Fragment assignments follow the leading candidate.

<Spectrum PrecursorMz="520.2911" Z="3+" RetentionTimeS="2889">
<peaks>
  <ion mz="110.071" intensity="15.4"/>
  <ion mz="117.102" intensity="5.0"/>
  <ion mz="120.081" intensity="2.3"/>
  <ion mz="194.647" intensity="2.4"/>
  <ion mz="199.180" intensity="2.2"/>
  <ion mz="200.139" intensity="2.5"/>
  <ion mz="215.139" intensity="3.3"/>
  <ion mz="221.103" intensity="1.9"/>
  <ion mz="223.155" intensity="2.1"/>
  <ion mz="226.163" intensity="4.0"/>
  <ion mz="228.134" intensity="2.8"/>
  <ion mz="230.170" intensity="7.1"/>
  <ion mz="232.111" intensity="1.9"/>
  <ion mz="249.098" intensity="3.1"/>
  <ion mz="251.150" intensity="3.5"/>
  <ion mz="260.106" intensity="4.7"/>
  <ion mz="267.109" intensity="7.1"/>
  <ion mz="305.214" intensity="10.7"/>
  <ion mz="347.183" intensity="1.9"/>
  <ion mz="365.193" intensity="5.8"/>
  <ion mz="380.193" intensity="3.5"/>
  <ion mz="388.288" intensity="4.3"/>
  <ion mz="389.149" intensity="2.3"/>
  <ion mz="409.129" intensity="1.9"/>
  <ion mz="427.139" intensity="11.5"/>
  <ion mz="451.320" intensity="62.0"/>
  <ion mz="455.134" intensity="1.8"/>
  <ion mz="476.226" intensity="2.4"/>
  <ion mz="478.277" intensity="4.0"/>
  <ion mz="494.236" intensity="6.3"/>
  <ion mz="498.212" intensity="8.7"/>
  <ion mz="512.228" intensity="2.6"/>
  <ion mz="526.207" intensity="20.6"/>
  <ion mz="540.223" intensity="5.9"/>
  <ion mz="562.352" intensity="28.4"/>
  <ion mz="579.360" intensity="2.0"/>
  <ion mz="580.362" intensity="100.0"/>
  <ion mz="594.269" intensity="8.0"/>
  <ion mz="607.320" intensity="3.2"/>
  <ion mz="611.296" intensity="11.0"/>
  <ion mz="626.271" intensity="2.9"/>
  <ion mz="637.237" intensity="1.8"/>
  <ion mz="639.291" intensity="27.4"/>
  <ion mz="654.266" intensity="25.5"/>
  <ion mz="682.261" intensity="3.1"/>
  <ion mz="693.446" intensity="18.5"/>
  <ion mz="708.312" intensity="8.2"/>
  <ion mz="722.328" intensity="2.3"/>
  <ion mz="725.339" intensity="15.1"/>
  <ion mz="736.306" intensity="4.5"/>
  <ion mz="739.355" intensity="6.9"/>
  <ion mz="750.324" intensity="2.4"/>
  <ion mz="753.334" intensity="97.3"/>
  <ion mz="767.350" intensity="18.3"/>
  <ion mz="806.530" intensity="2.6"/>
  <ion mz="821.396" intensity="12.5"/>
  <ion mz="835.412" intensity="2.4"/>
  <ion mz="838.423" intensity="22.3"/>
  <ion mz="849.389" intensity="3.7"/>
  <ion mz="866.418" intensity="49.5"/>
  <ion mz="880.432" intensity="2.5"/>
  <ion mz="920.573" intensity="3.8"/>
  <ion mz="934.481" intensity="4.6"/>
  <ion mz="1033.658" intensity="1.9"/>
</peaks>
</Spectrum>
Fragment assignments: y1 +K(tmtpro) 451.320, y1++ 226.163, y2 +E 580.362, y3 +L 693.446, y4 +L 806.530, y5 +N 920.573, y6 +L 1033.658, b2 +VC(cam) 260.106, b3 +E 389.149, b4 +H 526.207, b5 +L 639.291, b6 +N 753.334, b7 +L 866.418, y2-H2O 562.352, b6-NH3 736.306, b7-NH3 849.389, a2 232.111, a4 498.212, a5 611.296, a6 725.339, a7 838.423, internal LN-CO 200.139, internal HL-CO 223.155, internal LN 228.134, internal EH-H2O 249.098, internal HL 251.150, internal EH 267.109, internal HLN 365.193, internal EHL 380.193, internal C(cam)EH-H2O 409.129, internal C(cam)EH 427.139, internal HLNL 478.277, internal EHLN 494.236, internal C(cam)EHL 540.223, immonium H 110.071, cleaved tag 305.214
Suggested sequence: VC(cam)EHLNLLEK(tmtpro) (high)
Chemical formula: C62[13C]7H116N16[15N]2O20S
Backbone bonds with an ion: 8 of 9
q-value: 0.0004
Neutral mass: 1557.851 Da
Order not fixed by the main ion series: V1-C2

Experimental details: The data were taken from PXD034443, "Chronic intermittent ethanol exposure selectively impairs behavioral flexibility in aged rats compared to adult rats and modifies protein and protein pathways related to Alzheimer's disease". Taxonomy: Rattus norvegicus. Sample details: material: hippocampus; time: young adult (8 weeks old at start); tmt mix: ethanol gavage and water gavage rats; fraction: 21. The proteins underwent trypsin digestion. The spectra were recorded on Q Exactive HF.